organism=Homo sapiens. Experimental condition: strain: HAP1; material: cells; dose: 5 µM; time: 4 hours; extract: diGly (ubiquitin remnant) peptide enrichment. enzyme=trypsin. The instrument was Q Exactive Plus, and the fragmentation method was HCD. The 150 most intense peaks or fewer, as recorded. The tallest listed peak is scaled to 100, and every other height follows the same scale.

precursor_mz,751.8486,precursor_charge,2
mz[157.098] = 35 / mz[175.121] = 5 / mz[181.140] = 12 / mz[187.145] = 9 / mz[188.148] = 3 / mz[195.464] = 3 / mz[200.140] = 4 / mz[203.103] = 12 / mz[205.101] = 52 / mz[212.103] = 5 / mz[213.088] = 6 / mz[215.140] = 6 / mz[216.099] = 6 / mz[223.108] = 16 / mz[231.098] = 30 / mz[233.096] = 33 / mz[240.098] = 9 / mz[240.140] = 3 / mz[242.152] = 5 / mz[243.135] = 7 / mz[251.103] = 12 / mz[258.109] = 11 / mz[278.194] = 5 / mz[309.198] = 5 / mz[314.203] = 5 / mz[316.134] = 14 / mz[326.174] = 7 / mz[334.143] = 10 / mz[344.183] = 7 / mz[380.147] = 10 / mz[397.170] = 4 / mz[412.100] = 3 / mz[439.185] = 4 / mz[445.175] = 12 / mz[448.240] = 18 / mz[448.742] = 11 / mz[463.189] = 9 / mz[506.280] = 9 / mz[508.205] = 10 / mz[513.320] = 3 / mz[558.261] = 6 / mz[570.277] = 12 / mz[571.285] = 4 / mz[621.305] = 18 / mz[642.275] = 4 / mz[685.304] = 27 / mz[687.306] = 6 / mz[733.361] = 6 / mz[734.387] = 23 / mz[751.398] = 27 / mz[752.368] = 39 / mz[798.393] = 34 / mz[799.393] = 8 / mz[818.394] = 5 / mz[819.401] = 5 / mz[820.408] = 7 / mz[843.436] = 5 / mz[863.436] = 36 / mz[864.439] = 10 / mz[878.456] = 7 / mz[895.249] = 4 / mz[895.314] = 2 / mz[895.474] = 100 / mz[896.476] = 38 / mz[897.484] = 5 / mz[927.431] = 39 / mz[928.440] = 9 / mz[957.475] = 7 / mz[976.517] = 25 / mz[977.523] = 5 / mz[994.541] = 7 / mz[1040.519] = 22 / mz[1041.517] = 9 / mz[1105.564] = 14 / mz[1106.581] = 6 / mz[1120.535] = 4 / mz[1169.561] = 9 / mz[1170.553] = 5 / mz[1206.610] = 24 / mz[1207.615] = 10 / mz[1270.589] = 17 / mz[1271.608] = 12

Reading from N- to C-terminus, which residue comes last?
R, arginine.

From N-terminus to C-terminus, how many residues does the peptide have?
12 residues in total.

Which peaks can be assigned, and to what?
181.140 [y1 +R(+6)], 309.198 [y2 +Q], 570.277 [y4 +M(ox)N], 685.304 [y5 +D], 798.393 [y6 +I], 927.431 [y7 +E], 1040.519 [y8 +L], 1169.561 [y9 +E], 233.096 [b2 +TM], 334.143 [b3 +T], 463.189 [b4 +E], 818.394 [b7 +LEI], 506.280 [y4-CH4SO], 621.305 [y5-CH4SO], 734.387 [y6-CH4SO], 863.436 [y7-CH4SO], 976.517 [y8-CH4SO], 1105.564 [y9-CH4SO], 1206.610 [y10-CH4SO], 316.134 [b3-H2O], 445.175 [b4-H2O], 558.261 [b5-H2O], 687.306 [b6-H2O], 205.101 [a2], 326.174 [int. TEL-H2O], 344.183 [int. TEL], 571.285 [y4 isotope], 799.393 [y6 isotope], 819.401 [b7 isotope], 864.439 [y7-CH4SO isotope], 928.440 [y7 isotope], 977.523 [y8-CH4SO isotope], 1041.517 [y8 isotope], 1207.615 [y10-CH4SO isotope]

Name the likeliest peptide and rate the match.
* TMTELEIDM(ox)NQR(+6)	99%

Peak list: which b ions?
b2, b3, b4 and b7.

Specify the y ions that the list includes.
y1, y2, y4, y5, y6, y7, y8 and y9.